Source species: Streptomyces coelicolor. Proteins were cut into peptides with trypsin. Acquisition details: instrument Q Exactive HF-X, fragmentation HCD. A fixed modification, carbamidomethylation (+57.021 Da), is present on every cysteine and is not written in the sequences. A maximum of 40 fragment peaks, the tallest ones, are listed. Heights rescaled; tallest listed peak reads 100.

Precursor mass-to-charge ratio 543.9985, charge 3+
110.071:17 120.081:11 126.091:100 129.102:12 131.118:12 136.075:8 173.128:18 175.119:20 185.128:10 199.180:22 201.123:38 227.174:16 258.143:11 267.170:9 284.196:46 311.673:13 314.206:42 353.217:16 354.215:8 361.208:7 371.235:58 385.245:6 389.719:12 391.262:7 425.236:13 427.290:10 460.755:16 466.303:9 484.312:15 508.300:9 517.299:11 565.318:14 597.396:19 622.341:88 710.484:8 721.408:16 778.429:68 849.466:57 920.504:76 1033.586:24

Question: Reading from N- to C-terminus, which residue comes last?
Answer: R, arginine.

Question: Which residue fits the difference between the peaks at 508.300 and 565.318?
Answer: The spacing comes out at 57.018. That corresponds to glycine (G), residue mass 57.021.

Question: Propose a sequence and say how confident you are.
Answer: {"LK[Acetyl]SLLIAAGVGGHPVR": "confident, 99%"}

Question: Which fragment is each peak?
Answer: 110.07 = Imm-H; 126.09 = Imm-K(ac)-NH3; 173.13 = int(SL-CO); 175.12 = y1; 185.13 = int(IA); 199.18 = int(LL-CO); 201.12 = int(SL); 227.17 = int(LL); 258.14 = int(K[Acetyl]S); 267.17 = b2-NH3; 284.20 = b2; 311.67 = y6++; 314.21 = int(SLL); 353.22 = b3-H2O; 354.22 = y3-NH3; 361.21 = y7++; 389.72 = y8++; 391.26 = b7++; 425.24 = y9++; 427.29 = int(SLLI); 460.76 = y10++; 466.30 = b4-H2O; 484.31 = b4; 508.30 = y4; 517.30 = y11++; 565.32 = y5; 597.40 = b5; 622.34 = y6; 710.48 = b6; 721.41 = y7; 778.43 = y8; 849.47 = y9; 920.50 = y10; 1033.59 = y11

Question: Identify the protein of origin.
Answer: Uncharacterized protein (SCO5605, O69893), residues 54 to 69.

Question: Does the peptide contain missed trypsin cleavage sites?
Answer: Zero.

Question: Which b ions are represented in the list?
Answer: b2, b4, b5, b6 and b7.

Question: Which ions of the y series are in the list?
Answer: y1, y4, y5, y6, y7, y8, y9, y10 and y11.